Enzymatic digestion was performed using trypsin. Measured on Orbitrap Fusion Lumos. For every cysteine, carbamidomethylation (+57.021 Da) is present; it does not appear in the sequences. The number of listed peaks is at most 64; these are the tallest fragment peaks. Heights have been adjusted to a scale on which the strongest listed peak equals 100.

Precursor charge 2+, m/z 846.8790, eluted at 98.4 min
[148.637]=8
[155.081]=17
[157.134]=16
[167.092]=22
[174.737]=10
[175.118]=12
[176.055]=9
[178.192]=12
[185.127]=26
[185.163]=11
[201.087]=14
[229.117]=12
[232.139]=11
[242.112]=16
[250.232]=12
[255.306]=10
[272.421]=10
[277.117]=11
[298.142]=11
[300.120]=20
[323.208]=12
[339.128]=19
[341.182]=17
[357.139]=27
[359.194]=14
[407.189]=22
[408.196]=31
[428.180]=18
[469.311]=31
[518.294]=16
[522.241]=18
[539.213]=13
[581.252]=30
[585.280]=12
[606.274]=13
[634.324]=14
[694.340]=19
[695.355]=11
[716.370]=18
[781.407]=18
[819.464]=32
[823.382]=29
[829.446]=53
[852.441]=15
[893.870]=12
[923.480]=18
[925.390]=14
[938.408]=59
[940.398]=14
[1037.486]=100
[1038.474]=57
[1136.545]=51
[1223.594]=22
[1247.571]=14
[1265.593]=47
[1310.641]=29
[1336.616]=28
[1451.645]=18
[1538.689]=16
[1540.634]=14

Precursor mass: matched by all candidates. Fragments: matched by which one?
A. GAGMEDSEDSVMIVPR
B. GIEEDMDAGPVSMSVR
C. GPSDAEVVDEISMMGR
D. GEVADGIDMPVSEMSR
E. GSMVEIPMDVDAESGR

Option C, GPSDAEVVDEISMMGR. Matched b and y ions by option: 2 for A, 1 for B, 16 for C, 2 for D and 2 for E.

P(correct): 99%
What each peak is:
y1 +R 175.118
y2 +G 232.139
y5 +SMM 581.252
y6 +I 694.340
y7 +E 823.382
y8 +D 938.408
y9 +V 1037.486
y10 +V 1136.545
y11 +E 1265.593
y12 +A 1336.616
y13 +D 1451.645
y14 +S 1538.689
b2 +GP 155.081
b3 +S 242.112
b4 +D 357.139
b5 +A 428.180
y11-18 1247.571
b4-18 339.128
b6-18 539.213
internal AE 201.087
internal EV 229.117
internal PSD 300.120